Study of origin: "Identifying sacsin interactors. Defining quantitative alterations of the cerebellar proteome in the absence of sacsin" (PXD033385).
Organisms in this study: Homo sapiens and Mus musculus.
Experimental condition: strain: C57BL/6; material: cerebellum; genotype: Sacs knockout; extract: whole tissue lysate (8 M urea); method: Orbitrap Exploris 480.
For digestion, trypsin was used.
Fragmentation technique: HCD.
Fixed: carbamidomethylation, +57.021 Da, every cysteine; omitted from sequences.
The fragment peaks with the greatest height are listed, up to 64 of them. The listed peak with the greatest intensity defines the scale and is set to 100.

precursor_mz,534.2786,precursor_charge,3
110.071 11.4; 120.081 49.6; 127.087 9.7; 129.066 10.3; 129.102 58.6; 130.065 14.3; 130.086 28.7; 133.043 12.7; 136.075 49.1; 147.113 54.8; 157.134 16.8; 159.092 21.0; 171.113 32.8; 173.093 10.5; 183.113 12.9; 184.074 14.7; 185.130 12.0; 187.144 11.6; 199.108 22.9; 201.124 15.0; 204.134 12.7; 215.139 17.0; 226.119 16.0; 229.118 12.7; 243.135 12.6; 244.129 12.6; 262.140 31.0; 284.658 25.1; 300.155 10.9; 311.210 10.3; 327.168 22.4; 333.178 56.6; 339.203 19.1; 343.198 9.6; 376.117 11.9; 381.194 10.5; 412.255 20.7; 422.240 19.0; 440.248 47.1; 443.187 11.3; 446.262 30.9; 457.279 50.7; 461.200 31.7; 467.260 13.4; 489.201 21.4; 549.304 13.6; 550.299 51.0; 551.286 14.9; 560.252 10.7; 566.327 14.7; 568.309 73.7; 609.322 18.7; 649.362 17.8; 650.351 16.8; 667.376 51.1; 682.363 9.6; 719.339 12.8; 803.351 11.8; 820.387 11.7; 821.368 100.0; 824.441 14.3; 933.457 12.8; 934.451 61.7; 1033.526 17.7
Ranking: {"TPAGLQVLN[-17.0265]DYLADK": 0.75}
Peak assignments:
110.071 11.4 "n/a"; 120.081 49.6 "n/a"; 127.087 9.7 "n/a"; 129.066 10.3 "int AG"; 129.102 58.6 "y1-H2O"; 130.065 14.3 "n/a"; 130.086 28.7 "y1-NH3"; 133.043 12.7 "n/a"; 136.075 49.1 "imm. Y"; 147.113 54.8 "y1"; 157.134 16.8 "int LA-CO"; 159.092 21.0 "n/a"; 171.113 32.8 "a2"; 173.093 10.5 "n/a"; 183.113 12.9 "n/a"; 184.074 14.7 "n/a"; 185.130 12.0 "int LA"; 187.144 11.6 "n/a"; 199.108 22.9 "b2"; 201.124 15.0 "n/a"; 204.134 12.7 "n/a"; 215.139 17.0 "n/a"; 226.119 16.0 "int PAG"; 229.118 12.7 "n/a"; 243.135 12.6 "n/a"; 244.129 12.6 "y2-H2O"; 262.140 31.0 "y2"; 284.658 25.1 "n/a"; 300.155 10.9 "int LAD"; 311.210 10.3 "n/a"; 327.168 22.4 "b4"; 333.178 56.6 "y3"; 339.203 19.1 "int PAGL"; 343.198 9.6 "n/a"; 376.117 11.9 "int N[-17.0265]DY"; 381.194 10.5 "n/a"; 412.255 20.7 "a5"; 422.240 19.0 "b5-H2O"; 440.248 47.1 "b5"; 443.187 11.3 "n/a"; 446.262 30.9 "y4"; 457.279 50.7 "n/a"; 461.200 31.7 "n/a"; 467.260 13.4 "int PAGLQ"; 489.201 21.4 "int LN[-17.0265]DY"; 549.304 13.6 "n/a"; 550.299 51.0 "b6-H2O"; 551.286 14.9 "b6-NH3"; 560.252 10.7 "n/a"; 566.327 14.7 "int PAGLQV"; 568.309 73.7 "b6"; 609.322 18.7 "y5"; 649.362 17.8 "b7-H2O"; 650.351 16.8 "b7-NH3"; 667.376 51.1 "b7"; 682.363 9.6 "n/a"; 719.339 12.8 "n/a"; 803.351 11.8 "y7-H2O"; 820.387 11.7 "n/a"; 821.368 100.0 "y7"; 824.441 14.3 "n/a"; 933.457 12.8 "n/a"; 934.451 61.7 "y8"; 1033.526 17.7 "y9"